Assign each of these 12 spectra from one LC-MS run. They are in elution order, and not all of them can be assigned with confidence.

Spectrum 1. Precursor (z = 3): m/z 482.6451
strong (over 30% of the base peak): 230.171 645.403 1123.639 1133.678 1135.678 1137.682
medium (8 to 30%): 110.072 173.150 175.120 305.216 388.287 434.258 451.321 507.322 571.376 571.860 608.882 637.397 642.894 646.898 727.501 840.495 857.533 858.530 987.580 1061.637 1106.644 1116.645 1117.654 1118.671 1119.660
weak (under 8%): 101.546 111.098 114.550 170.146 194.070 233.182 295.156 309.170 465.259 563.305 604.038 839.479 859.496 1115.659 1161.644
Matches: unassigned

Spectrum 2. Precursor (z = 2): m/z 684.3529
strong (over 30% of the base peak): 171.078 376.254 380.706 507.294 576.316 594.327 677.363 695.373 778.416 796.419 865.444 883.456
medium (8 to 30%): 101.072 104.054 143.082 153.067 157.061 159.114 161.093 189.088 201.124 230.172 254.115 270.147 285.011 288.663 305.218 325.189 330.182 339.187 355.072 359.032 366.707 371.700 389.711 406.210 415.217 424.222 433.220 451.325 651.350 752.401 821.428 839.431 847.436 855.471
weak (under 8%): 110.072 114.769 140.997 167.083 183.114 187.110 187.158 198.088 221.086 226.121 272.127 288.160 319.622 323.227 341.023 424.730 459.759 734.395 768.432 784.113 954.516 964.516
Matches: no reliable match

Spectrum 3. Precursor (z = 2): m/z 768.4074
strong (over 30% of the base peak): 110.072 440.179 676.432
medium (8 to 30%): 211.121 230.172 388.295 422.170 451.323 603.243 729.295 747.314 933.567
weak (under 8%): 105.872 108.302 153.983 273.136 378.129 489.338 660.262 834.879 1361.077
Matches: no confident match

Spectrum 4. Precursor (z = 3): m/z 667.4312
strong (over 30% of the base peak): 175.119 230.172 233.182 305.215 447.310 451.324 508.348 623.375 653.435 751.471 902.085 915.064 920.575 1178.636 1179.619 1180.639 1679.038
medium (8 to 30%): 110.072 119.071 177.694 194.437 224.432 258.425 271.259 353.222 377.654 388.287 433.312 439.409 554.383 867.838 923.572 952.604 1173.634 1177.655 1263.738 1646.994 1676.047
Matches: no reliable match

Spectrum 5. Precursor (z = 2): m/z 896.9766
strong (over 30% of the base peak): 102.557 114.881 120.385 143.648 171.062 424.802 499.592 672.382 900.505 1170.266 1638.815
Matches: unknown

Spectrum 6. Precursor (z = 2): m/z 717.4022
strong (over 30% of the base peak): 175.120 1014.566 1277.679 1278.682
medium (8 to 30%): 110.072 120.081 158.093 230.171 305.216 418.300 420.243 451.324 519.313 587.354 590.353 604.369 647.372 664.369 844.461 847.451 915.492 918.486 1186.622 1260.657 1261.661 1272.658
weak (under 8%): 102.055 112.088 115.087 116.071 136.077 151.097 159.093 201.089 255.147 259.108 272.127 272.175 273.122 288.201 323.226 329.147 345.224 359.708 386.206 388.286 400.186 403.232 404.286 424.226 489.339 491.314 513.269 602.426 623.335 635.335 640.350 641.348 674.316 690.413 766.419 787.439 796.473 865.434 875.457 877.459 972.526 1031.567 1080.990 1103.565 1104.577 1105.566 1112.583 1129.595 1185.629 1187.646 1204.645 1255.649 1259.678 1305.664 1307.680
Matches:
1. (+304.21)-DVAGDRNRAR [weak]
Annotated peaks: imm R-NH3 112.088; y1-NH3 158.093; y1 175.120; whole tag 305.216; b1 420.243; a2 491.314; b2 519.313; b3 590.353; b4 647.372; y6 787.439; y7 844.461; y8 915.492; b6 918.486; y9 1014.566; b9 1259.678

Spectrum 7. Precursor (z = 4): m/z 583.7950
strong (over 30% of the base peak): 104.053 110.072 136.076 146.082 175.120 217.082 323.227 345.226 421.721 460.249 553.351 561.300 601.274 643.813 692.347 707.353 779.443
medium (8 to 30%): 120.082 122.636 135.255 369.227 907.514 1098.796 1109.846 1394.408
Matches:
1. (+304.21)-DEDPHTSDLVGGLMTDGLR [strong]
Annotated peaks: imm M 104.053; imm H 110.072; y1 175.120; internal TD 217.082; y3 345.226; y4 460.249; y5 561.300; b8++ 601.274; y6 692.347; b10++ 707.353

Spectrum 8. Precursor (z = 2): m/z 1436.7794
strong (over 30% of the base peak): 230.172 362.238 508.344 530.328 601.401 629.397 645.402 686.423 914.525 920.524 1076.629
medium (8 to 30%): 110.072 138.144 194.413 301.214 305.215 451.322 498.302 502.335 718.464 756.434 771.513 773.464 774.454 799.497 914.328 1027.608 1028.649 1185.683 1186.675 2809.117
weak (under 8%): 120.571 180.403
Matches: no reliable match

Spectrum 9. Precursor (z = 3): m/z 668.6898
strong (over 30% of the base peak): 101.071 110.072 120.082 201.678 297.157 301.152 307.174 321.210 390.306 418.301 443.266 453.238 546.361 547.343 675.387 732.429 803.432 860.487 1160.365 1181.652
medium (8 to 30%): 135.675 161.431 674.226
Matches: none found

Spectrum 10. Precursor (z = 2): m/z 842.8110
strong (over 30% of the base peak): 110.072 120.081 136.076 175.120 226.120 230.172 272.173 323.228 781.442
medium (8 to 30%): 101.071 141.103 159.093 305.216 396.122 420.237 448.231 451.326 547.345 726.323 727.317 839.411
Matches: no reliable match

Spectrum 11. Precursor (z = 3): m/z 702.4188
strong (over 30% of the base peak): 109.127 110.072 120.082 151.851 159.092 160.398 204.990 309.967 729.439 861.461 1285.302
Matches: no confident match

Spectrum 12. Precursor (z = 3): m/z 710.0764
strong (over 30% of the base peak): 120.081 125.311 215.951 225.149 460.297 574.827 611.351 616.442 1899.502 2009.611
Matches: no reliable match

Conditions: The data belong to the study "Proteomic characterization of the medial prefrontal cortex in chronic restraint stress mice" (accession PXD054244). Organism of origin: Mus musculus. Conditions of this sample: material: medial prefrontal cortex. Proteins were cut into peptides with trypsin. Instrument | Orbitrap Fusion Lumos.